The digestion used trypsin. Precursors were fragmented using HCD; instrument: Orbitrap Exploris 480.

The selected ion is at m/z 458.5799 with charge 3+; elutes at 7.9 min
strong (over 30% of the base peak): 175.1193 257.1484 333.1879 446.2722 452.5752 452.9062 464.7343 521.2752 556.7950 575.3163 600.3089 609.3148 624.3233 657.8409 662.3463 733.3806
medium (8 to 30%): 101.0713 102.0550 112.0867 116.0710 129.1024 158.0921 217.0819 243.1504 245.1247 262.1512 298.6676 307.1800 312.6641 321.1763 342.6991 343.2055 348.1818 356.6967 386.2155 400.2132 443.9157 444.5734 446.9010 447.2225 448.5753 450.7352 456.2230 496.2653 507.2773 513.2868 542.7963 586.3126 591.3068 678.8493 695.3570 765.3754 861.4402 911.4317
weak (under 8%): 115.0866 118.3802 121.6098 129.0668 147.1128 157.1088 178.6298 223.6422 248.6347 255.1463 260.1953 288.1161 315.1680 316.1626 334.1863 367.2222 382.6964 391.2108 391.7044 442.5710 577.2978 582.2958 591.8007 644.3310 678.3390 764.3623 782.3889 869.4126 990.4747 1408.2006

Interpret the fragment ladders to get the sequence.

The precursor sits at m/z 458.5799 with charge 3+, so the neutral mass is 1372.718 Da.

y series (read from the C-terminus; start 19.018, water plus a proton):
y1 175.1193: +156.1015 = R
y2 262.1512: +87.0319 = S
y3 333.1879: +71.0367 = A
y4 446.2722: +113.0843 = L/I
y5 575.3163: +129.0441 = E
y6 662.3463: +87.0300 = S
y7 733.3806: +71.0343 = A
y8 861.4402: +128.0596 = Q
y9 990.4747: +129.0345 = E
Between the last y ion and the whole peptide (MH+): 383.25 = an open gap

Sequence with mass gaps: [383.25 Da]EQASELASR. Leu and Ile weigh the same, so both are written L.

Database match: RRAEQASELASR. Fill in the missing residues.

RRA accounts for the 383.25 gap (calc. 383.239).
The peptide's calculated mass is 1372.717 Da.

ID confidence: confident
Fragment annotation:
* 101.0713 = imm Q
* 102.0550 = imm E
* 112.0867 = imm R-17
* 157.1088 = b2^2
* 158.0921 = y1-17
* 175.1193 = y1
* 217.0819 = int. SE
* 223.6422 = y4^2
* 245.1247 = y2-17
* 248.6347 = b4-17^2
* 257.1484 = b4^2
* 262.1512 = y2
* 312.6641 = b5-17^2
* 316.1626 = y3-17
* 321.1763 = b5^2
* 333.1879 = y3
* 348.1818 = b6-17^2
* 356.6967 = b6^2
* 367.2222 = b3-17
* 391.2108 = b7-18^2
* 391.7044 = b7-17^2
* 400.2132 = b7^2
* 446.2722 = y4
* 452.5752 = p-18^3
* 452.9062 = p-17^3
* 456.2230 = b8-17^2
* 464.7343 = b8^2
* 496.2653 = b4-17
* 513.2868 = b4
* 521.2752 = b9^2
* 556.7950 = b10^2
* 575.3163 = y5
* 591.3068 = b11-18^2
* 591.8007 = b11-17^2
* 600.3089 = b11^2
* 609.3148 = y11^2
* 624.3233 = b5-17
* 644.3310 = y6-18
* 662.3463 = y6
* 695.3570 = b6-17
* 733.3806 = y7
* 782.3889 = b7-17
* 861.4402 = y8
* 911.4317 = b8-17
* 990.4747 = y9